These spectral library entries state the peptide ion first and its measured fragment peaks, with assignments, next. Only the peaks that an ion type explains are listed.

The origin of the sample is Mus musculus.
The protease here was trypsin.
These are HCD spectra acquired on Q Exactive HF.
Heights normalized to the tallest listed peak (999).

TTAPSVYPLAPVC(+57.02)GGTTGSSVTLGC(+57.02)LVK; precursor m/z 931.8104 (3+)
BEGIN PEAKS
> 1792.902 : 263 <y18>
> 1596.774 : 328 <y16>
> 1436.741 : 393 <y15>
> 1379.717 : 186 <y14>
> 1322.698 : 180 <y13>
> 1221.652 : 591 <y12>
> 1120.601 : 999 <y11>
> 1119.077 : 171 <y22(2+)>
> 1110.055 : 155 <y22-18(2+)>
> 1063.584 : 412 <y10>
> 1037.534 : 380 <y21(2+)>
> 1028.531 : 178 <y21-18(2+)>
> 1001.528 : 445 <b10>
> 983.522 : 374 <b10-18>
> 976.552 : 434 <y9>
> 896.949 : 823 <y18(2+)>
> 889.522 : 366 <y8>
> 887.950 : 256 <y18-18(2+)>
> 790.451 : 816 <y7>
> 720.362 : 339 <b7>
> 702.345 : 419 <b7-18>
> 689.403 : 363 <y6>
> 576.318 : 659 <y5>
> 557.294 : 226 <b6>
> 539.284 : 289 <b6-18>
> 519.300 : 178 <y4>
> 447.222 : 225 <PSVY internal>
> 445.244 : 155 <YPLA internal>
> 357.159 : 284 <PVC(+57.02) internal>
> 284.160 : 257 <PSV internal>
> 282.182 : 270 <PLA internal>
> 266.150 : 213 <PSV-18 internal>
> 256.129 : 276 <b3-18>
> 246.182 : 156 <y2>
END PEAKS
P(correct): 99%